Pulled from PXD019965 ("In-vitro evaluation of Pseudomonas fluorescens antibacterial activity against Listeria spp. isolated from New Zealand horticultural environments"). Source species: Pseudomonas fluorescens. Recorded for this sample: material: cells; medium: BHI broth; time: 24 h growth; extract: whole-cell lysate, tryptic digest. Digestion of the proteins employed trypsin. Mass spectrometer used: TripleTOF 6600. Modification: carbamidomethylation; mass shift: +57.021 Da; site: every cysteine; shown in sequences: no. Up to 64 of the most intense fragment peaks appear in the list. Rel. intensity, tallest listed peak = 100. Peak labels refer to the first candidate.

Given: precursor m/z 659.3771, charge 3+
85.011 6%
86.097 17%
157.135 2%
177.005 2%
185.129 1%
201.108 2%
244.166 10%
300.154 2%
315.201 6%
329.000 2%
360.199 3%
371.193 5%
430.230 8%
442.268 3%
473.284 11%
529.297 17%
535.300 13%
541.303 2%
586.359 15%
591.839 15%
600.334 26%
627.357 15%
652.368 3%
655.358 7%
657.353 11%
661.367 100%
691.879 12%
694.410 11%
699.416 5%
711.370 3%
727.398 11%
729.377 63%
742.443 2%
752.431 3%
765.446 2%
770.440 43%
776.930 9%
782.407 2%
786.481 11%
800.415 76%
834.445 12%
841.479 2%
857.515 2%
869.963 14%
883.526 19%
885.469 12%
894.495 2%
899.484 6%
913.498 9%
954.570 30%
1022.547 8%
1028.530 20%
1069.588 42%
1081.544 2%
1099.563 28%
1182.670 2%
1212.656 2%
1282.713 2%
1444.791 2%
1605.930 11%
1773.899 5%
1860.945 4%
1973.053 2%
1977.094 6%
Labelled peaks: 86.097 L/I immonium | 360.199 y3 | 371.193 b4 | 473.284 y4 | 586.359 y5 | 694.410 b7 | 765.446 b8 | 786.481 y7 | 857.515 y8 | 894.495 b9 | 954.570 y9 | 1022.547 b10 | 1282.713 y12 | 1605.930 y15
Hits:
1. GALEPLLAEQPASLIIANR: 99%
Molecular formula: C88H150N24O27
Monoisotopic mass: 1975.1102 Da
Observed mass: 1975.109 Da
Residues whose order the peaks leave open: G1-E4, P5-L7, S13-L14, A17-R19